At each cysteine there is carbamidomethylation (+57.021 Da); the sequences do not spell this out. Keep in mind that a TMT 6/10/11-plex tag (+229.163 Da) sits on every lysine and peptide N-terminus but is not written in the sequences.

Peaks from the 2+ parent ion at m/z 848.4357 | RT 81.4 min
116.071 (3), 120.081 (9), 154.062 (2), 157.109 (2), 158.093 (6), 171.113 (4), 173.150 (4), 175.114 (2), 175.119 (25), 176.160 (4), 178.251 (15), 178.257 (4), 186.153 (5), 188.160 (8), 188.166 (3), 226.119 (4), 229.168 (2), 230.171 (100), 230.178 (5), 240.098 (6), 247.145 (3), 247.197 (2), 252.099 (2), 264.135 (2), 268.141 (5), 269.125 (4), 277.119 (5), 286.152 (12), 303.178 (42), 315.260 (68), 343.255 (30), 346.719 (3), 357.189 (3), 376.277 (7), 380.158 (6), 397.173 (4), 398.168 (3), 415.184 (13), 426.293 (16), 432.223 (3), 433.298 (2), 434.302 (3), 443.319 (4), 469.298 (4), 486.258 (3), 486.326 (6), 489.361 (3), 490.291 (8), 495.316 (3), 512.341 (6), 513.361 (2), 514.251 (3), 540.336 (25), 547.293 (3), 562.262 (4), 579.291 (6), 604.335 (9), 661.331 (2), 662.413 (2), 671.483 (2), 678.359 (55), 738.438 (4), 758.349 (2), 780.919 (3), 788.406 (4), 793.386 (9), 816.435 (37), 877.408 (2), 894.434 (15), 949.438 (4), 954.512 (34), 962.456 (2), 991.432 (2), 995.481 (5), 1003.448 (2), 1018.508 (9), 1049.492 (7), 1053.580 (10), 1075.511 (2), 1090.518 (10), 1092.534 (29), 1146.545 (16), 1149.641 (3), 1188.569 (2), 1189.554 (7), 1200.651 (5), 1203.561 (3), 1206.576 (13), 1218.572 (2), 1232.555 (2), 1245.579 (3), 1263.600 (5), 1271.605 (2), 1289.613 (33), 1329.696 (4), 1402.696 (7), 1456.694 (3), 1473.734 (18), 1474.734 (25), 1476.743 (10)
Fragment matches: y1 = 175.119 | y2 = 303.178 | y3 = 432.223 | y4 = 579.291 | y5 = 678.359 | y6 = 793.386 | y7 = 894.434 | y8 = 995.481 | y9 = 1092.534 | y10 = 1206.576 | b1 = 343.255 | b2 = 490.291 | b3 = 604.335 | b7 = 1018.508 | y1-H2O = 157.109 | y1-NH3 = 158.093 | y2-NH3 = 286.152 | y4-NH3 = 562.262 | y5-NH3 = 661.331 | y7-NH3 = 877.408 | y9-NH3 = 1075.511 | y10-H2O = 1188.569 | y10-NH3 = 1189.554 | y11-CH4SO = 1289.613 | b2-CH4SO = 426.293 | b3-CH4SO = 540.336 | b5-CH4SO = 738.438 | b7-CH4SO = 954.512 | b8-CH4SO = 1053.580 | b9-CH4SO = 1200.651 | b10-CH4SO = 1329.696 | a1 = 315.260 | precursor-CH4SO^2 = 816.435 | int PTTD = 415.184 | int PTTDV = 514.251 | F immonium = 120.081 | whole tag = 230.171
Candidates, best first:
* IM(ox)NPTTDVFEQR | 99%
Mods: oxidation on M2; Elemental formula: C70[13C]4H119N18[15N]O24S; Intensity explained: 69%; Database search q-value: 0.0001; Neutral mass: 1694.857 Da; Order not shown by the fragments: none

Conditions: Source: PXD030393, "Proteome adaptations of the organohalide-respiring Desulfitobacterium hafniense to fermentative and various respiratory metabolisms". The sample was obtained from Desulfitobacterium hafniense DCB-2. Sample details: strain: DCB-2; material: cells; extract: OFF-Gel peptide fraction; fraction: 01. Proteins were subjected to digestion with trypsin. MS/MS on Orbitrap Fusion Lumos, fragmentation by HCD.